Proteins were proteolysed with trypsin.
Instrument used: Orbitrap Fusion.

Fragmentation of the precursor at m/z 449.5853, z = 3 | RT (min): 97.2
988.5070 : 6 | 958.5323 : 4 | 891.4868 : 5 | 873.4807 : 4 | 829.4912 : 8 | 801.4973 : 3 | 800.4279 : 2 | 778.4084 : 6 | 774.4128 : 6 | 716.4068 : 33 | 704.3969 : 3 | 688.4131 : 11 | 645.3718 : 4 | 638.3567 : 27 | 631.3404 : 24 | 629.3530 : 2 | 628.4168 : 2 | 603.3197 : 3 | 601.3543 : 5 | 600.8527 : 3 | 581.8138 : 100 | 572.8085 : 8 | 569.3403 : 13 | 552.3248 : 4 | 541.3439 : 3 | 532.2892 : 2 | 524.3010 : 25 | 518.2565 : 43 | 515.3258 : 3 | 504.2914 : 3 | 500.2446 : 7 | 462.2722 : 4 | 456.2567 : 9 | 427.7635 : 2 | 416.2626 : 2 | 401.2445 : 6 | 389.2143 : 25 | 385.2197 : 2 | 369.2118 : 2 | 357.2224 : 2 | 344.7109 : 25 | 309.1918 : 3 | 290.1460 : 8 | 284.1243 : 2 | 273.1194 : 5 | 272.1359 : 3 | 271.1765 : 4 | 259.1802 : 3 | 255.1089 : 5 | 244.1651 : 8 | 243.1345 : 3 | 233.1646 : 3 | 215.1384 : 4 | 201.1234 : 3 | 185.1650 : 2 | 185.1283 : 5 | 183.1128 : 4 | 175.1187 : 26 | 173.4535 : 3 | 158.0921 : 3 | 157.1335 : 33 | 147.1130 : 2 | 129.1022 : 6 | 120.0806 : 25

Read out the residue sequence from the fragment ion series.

From precursor m/z 449.5853 and charge 3+, the neutral mass comes to 1345.734 Da.

We read the y series from the C-terminus, starting from water plus a proton (19.018):
y1 175.1187: +156.1009 = R
y2 290.1460: +115.0273 = D
y3 389.2143: +99.0683 = V
y4 518.2565: +129.0422 = E
y5 631.3404: +113.0839 = L/I
y6 778.4084: +147.0680 = F
y7 891.4868: +113.0784 = L/I
MH+ - last y ion: 455.25 = a gap that this step does not resolve

b series, read from the N-terminus, beginning at a proton (1.007):
b2 185.1283: +184.1210 = tentatively A + L/I, order unknown
b4 456.2567: +271.1284 = tentatively D + R, order unknown
b5 569.3403: +113.0836 = L/I
b6 716.4068: +147.0665 = F
b7 829.4912: +113.0844 = L/I
b8 958.5323: +129.0411 = E
Remainder from the last b ion to MH+ minus water: 370.20 = a gap that this step does not resolve

So far the sequence reads (184.1210 Da)(271.1284 Da)LFLEVDR, with masses in place of the unread parts. L = Leu or Ile.

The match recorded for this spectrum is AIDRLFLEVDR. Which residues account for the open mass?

The gap of 184.1210 is AI, calculated 184.121.
The gap of 271.1284 is DR, calculated 271.128.
The peptide's calculated mass is 1345.735 Da.

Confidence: 99%
Fragment ions: immonium F 120.0806, a2 157.1335, y1-NH3 158.0921, y1 175.1187, b2 185.1283, int LE-CO 215.1384, int LE 243.1345, y2-H2O 272.1359, y2-NH3 273.1194, y2 290.1460, int IDR 385.2197, y3 389.2143, b4 456.2567, y4-H2O 500.2446, y4 518.2565, y8 2+ 524.3010, int DRLF 532.2892, a5 541.3439, b5 569.3403, y9-H2O 2+ 572.8085, y9 2+ 581.8138, y10-H2O 2+ 629.3530, y5 631.3404, y10 2+ 638.3567, a6 688.4131, b6 716.4068, y6 778.4084, a7 801.4973, b7 829.4912, y7-H2O 873.4807, y7 891.4868, b8 958.5323